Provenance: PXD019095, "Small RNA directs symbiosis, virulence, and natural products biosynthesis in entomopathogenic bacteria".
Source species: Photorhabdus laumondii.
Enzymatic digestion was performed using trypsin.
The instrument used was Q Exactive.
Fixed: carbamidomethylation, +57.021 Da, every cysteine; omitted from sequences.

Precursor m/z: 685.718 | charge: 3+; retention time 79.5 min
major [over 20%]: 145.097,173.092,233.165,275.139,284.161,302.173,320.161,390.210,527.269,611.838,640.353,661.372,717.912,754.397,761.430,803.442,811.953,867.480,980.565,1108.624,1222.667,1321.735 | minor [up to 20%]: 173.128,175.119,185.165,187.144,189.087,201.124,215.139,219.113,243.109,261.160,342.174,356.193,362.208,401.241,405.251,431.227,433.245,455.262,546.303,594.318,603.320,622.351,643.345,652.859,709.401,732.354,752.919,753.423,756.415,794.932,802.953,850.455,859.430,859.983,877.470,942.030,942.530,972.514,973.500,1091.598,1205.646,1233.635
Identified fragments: 145.097 (a2), 173.092 (b2), 173.128 (int. SL-CO), 175.119 (y1), 187.144 (int. IT-CO), 189.087 (int. TS), 201.124 (int. SL), 215.139 (int. IT), 219.113 (int. AF), 233.165 (int. FI-CO), 243.109 (int. NQ), 261.160 (int. FI), 284.161 (int. ITS-H2O), 302.173 (int. ITS), 320.161 (b3), 342.174 (int. VNQ), 356.193 (int. NQL), 362.208 (int. FIT), 390.210 (y4), 401.241 (int. TSLV), 405.251 (a4), 433.245 (b4), 455.262 (int. LVNQ), 527.269 (y5), 546.303 (y10-NH3++), 603.320 (b6-H2O), 611.838 (y11++), 640.353 (y6), 652.859 (y12-NH3++), 661.372 (y12++), 709.401 (y13-NH3++), 717.912 (y13++), 752.919 (y14-NH3++), 753.423 (y14-NH3++ isotope), 754.397 (y7), 761.430 (y14++), 802.953 (y15-H2O++), 803.442 (y15-NH3++), 811.953 (y15++), 850.455 (y8-NH3), 859.983 (y16-NH3++), 867.480 (y8), 942.030 (y17++), 942.530 (y17++ isotope), 980.565 (y9), 1091.598 (y10-NH3), 1108.624 (y10), 1205.646 (y11-NH3), 1222.667 (y11), 1321.735 (y12)
Peptide: TAFITSLVNQLLNLHSGAR [very high, 99%]
Modified residues: none
Formula: C91H151N27O27
Monoisotopic mass: 2054.1273 Da
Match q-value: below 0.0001
Species: Photorhabdus laumondii
Neutral mass: 2054.132 Da
Stretches of unproven order: T1-A2, S16-A18